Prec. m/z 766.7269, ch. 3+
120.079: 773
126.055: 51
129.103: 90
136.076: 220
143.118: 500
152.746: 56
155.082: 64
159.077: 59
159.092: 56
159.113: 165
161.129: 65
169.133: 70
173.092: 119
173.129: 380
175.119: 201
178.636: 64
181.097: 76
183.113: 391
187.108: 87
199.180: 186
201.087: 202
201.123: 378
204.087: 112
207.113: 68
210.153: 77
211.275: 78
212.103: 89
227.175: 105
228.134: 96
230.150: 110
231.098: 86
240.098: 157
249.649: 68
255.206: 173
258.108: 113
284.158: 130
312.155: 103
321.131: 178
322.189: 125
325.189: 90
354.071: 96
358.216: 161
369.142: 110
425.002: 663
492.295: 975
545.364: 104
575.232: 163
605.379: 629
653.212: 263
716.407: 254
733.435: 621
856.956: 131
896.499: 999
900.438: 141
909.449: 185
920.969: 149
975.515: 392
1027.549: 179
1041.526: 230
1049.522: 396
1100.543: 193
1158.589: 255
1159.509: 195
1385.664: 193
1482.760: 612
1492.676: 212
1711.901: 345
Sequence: VTEQESK(me)PVQMMYQIGLFR
Est. probability: 75%
Also possible: VTEQE(me)SKPVQMMYQIGLFR [10%]; something else [15%]
These differ only in where the modification sits.
Source protein: Ovalbumin (SERPINB14, P01012); Residues: 201-219; Observed mass: 2297.159 Da
Assigned peaks (best match): 120.079: Imm-F, 136.076: Imm-Y, 173.129: a2+, 175.119: y1+, 183.113: b2-H2O+, 201.123: b2+, 228.134: VQ internal, 230.150: SK(me) internal, 231.098: TE internal, 240.098: EQ-H2O internal, 258.108: EQ internal, 312.155: b3-H2O+, 322.189: y2+, 325.189: PVQ internal, 492.295: y4+, 605.379: y5+, 716.407: y6-NH3+, 733.435: y6+, 896.499: y7+, 920.969: y15++, 1027.549: y8+, 1049.522: y17++, 1158.589: y9+, 1385.664: b12-NH3+, 1482.760: y12+, 1711.901: y14+

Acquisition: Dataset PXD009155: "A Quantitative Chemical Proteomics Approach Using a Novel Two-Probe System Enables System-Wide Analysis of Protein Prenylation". The study's record names Homo sapiens and Mus musculus. Protease: trypsin. MS/MS acquired on Q Exactive.